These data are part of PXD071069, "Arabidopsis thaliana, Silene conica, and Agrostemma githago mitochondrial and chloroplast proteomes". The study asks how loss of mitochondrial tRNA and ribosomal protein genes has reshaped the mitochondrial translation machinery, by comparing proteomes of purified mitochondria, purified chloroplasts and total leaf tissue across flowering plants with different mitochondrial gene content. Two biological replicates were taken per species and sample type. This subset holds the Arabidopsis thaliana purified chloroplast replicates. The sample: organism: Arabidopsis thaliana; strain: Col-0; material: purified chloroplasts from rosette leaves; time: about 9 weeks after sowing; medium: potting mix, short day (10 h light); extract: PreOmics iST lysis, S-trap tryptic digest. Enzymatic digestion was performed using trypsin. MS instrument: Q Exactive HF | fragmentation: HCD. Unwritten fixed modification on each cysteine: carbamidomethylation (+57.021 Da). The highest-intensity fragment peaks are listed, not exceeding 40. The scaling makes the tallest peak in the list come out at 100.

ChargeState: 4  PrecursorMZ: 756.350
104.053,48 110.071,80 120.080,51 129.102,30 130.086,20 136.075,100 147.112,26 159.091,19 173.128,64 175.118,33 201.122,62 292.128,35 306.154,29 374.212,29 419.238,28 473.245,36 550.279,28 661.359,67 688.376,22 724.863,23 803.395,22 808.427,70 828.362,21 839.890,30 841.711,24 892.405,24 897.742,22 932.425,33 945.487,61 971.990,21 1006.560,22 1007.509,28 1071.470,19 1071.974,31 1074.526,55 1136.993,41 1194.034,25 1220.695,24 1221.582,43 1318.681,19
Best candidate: ISMPAHLMYDGQDDNLFEHFSTVAQR
Est. probability: 0.99
Molecular formula: C132H196N36O42S2
Calculated monoisotopic mass: 3021.3749 Da
Matched intensity: 73%
Bonds covered: 14 of 25
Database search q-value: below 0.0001
Precursor neutral mass: 3021.371 Da
Annotation:
y1 175.118
y3 374.212
y6 661.359
y7 808.427
y8 945.487
y8^2+ 473.245
y9 1074.526
y12^2+ 724.863
y14^2+ 839.890
y16^2+ 932.425
y18^2+ 1071.470
y19^2+ 1136.993
y21^3+ 841.711
y23^3+ 897.742
b2 201.122
a2 173.128
int. PAH 306.154
int. PAHL 419.238
int. PAHLM 550.279
immonium M 104.053
immonium H 110.071
immonium F 120.080
immonium Y 136.075
y18^2+ isotope 1071.974